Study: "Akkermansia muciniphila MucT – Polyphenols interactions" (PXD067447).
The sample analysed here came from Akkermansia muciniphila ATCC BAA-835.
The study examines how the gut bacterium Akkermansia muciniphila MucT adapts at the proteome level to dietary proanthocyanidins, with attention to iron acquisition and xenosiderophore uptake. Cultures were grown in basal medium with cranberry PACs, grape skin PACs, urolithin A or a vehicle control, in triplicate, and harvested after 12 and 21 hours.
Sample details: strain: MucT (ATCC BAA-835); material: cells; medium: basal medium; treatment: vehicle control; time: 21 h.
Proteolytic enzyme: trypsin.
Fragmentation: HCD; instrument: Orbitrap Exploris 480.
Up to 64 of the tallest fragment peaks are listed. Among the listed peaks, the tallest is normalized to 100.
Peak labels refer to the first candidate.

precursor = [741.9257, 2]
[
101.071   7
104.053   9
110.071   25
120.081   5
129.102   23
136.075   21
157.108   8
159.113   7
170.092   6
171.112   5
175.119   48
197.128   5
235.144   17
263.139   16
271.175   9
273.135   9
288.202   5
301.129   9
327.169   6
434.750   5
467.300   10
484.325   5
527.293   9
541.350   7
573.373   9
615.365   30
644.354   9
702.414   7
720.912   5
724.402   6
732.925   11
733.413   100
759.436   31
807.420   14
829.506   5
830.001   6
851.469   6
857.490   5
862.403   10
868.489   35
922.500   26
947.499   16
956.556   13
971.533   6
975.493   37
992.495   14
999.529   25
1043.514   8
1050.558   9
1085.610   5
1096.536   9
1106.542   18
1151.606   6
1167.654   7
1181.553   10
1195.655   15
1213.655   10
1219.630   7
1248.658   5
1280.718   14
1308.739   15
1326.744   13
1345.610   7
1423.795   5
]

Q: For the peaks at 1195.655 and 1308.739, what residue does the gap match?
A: They sit 113.084 apart, and that matches leucine or isoleucine (L/I) (residue mass 113.084).

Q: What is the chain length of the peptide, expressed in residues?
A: A total of 13 residues.

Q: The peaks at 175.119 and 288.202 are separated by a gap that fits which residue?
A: gap=113.083; residue=leucine or isoleucine (L/I); residue mass=113.084

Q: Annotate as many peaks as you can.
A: {"175.12": "y1 +R", "288.20": "y2 +I", "484.33": "y4 +PV", "615.37": "y5 +M", "857.49": "y7 +LE", "956.56": "y8 +V", "1085.61": "y9 +E", "1213.66": "y11 +GA", "1326.74": "y12 +L", "527.29": "b5", "868.49": "b8 +VLE", "434.75": "b8^2+", "999.53": "b9 +M", "1195.66": "b11 +PV", "1308.74": "b12 +I", "157.11": "y1-H2O", "271.18": "y2-NH3", "467.30": "y4-NH3", "851.47": "b8-NH3", "971.53": "a9", "1167.65": "a11", "732.93": "precursor-H2O^2+", "733.41": "precursor-NH3^2+", "171.11": "internal LG", "197.13": "internal PV", "104.05": "imm M"}

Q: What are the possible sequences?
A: {"RLGAEVLEMPVIR": 0.99}

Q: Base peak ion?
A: m/z 733.413 is labelled precursor-NH3^2+, which refers to the whole peptide after loss of ammonia.